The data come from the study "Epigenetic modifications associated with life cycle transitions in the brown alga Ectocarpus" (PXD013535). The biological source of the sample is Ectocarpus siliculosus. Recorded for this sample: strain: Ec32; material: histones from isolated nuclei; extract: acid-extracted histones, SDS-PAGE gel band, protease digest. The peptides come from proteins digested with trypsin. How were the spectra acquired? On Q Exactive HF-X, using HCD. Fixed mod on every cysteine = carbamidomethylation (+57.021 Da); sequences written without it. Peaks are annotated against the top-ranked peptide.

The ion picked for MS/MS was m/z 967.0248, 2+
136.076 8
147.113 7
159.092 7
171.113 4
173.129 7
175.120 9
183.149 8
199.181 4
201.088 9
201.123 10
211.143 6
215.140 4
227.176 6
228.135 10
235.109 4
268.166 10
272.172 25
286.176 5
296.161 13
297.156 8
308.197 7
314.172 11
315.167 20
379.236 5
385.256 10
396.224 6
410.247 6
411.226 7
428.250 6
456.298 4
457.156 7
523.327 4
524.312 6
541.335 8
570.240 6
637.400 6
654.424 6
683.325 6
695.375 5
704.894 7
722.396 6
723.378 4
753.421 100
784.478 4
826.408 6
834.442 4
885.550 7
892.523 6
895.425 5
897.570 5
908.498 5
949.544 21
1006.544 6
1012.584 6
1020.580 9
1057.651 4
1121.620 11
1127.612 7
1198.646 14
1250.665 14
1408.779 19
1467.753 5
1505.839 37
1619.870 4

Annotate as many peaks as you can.
175.120 -> y1 +R, 272.172 -> y2 +P, 385.256 -> y3 +L, 456.298 -> y4 +A, 784.478 -> y7 +SQL, 1012.584 -> y9 +DL, 1127.612 -> y10 +D, 1198.646 -> y11 +A, 1408.779 -> y13 +PI, 704.894 -> y13(2+), 1505.839 -> y14 +P, 753.421 -> y14(2+), 1619.870 -> y15 +N, 201.088 -> b2 +[Acetyl]-AS, 314.172 -> b3 +L, 296.161 -> b3-18, 286.176 -> a3, 173.129 -> int(SL-28), 183.149 -> int(PI-28), 201.123 -> int(SL), 211.143 -> int(PI), 308.197 -> int(PPI), 379.236 -> int(PPIA)

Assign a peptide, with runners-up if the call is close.
[Acetyl]-ASLNPPIADDLSQLALPR - confident, 99%
Likely also present: LNSLLLLDVTPLGQGLETAGGIM[Oxidation]TTLIK, 3+, precursor 966.55. Ions: 147.113 -> y1, 228.135 -> b2, 315.167 -> b3, 428.250 -> b4, 541.335 -> b5, 654.424 -> b6, 892.523 -> y8, 949.544 -> y9, 1020.580 -> y10, 1250.665 -> y12